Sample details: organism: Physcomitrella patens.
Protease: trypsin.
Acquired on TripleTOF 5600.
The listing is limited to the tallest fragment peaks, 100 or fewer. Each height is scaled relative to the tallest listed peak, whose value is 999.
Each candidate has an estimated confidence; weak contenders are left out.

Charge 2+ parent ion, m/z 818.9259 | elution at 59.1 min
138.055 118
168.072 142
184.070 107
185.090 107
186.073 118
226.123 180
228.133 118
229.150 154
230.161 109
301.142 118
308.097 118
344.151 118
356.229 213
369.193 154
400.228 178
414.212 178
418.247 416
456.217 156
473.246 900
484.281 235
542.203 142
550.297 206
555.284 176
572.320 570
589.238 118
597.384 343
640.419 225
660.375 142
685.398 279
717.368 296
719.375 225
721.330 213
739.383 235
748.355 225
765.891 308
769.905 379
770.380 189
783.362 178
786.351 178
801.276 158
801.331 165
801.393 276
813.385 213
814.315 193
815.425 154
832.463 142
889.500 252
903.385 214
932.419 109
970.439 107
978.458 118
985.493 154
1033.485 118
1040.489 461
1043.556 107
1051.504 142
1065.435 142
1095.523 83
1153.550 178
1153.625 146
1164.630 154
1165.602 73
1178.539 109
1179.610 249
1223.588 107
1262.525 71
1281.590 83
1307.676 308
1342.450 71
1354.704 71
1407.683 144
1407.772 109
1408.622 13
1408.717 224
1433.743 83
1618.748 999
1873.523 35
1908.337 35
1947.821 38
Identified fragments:
- y4, 473.246
- y5, 572.320
- y6, 685.398
- y7, 832.463
- y8, 889.500
- y9, 1040.489
- y10, 1153.550
- b3, 356.229
- b4, 484.281
- b6, 748.355
- b10, 1164.630
- y3-NH3, 369.193
- y4-NH3, 456.217
- y5-NH3, 555.284
- y7-NH3, 815.425
Likeliest peptide: KQVQIC[+47.9847]GFLVSRPN
Reliability: 0.90
PTMs: trioxidation on C6; Formula: C70H117N21O22S; Calculated mass: 1635.8403 Da; Mass error: -1.8 ppm; Explained intensity: 28%; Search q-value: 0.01; Residues the ladder does not order: K1-V3, S11-N14